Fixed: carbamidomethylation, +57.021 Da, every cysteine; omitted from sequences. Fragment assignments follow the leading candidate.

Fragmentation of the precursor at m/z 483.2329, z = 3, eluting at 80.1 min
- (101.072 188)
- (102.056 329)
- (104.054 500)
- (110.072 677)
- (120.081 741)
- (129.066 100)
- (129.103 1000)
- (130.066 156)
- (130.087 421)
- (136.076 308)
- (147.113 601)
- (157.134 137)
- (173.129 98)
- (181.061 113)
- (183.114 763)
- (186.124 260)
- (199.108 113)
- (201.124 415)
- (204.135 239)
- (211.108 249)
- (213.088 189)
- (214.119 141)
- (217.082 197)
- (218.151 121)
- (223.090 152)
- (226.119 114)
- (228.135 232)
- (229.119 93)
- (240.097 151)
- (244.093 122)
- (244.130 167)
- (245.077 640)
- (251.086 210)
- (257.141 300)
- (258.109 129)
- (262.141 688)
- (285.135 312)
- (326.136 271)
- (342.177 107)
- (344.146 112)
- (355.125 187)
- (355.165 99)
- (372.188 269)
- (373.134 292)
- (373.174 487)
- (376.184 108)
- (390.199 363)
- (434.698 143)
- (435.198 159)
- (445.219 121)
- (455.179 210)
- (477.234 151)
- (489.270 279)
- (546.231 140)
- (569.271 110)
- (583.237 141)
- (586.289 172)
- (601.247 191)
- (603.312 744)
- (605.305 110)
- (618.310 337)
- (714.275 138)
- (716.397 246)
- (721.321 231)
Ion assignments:
101.072 → imm. Q
102.056 → a1
104.054 → imm. M
129.103 → y1-H2O
130.087 → y1-NH3
147.113 → y1
201.124 → a2
211.108 → b2-H2O
229.119 → b2
244.130 → y2-H2O
262.141 → y2
326.136 → b3-H2O
342.177 → NVQ internal
344.146 → b3
355.125 → DEQ-H2O internal
372.188 → y3-H2O
373.134 → DEQ internal
373.174 → y3-NH3
390.199 → y3
455.179 → b4-H2O
489.270 → y4
583.237 → b5-H2O
586.289 → y5-NH3
601.247 → b5
603.312 → y5
714.275 → b6-H2O
716.397 → y6
Best candidate: EVDEQMLNVQN[Deamidated]K 98%
Modifications: deamidation on N11; Elemental formula: C59H98N16O24S; Measured neutral mass: 1446.677 Da

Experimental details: Species of origin: Homo sapiens. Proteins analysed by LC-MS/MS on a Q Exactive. Conditions of this sample: method: Q Exactive, LC-MS/MS. The peptides come from proteins digested with trypsin. Which fragmentation method? HCD.